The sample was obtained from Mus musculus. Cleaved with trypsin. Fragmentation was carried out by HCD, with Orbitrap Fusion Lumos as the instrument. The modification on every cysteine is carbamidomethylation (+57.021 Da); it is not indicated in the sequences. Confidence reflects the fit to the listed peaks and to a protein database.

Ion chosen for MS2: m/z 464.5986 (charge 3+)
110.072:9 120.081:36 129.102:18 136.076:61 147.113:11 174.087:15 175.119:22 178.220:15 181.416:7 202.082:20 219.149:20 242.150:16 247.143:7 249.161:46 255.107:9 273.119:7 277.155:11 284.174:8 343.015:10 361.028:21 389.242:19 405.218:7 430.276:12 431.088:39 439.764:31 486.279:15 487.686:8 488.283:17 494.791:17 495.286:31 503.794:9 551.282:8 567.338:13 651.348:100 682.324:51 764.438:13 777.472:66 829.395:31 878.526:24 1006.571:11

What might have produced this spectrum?
1. NSALQTPLHIAAR (prob. 99%)

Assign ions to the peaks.
- 110.072: imm H
- 174.087: a2
- 175.119: y1
- 202.082: b2
- 255.107: b3-H2O
- 273.119: b3
- 284.174: y5++
- 389.242: y7++
- 430.276: y4
- 439.764: y8++
- 494.791: y9-H2O++
- 495.286: y9-NH3++
- 503.794: y9++
- 567.338: y5
- 777.472: y7
- 878.526: y8
- 1006.571: y9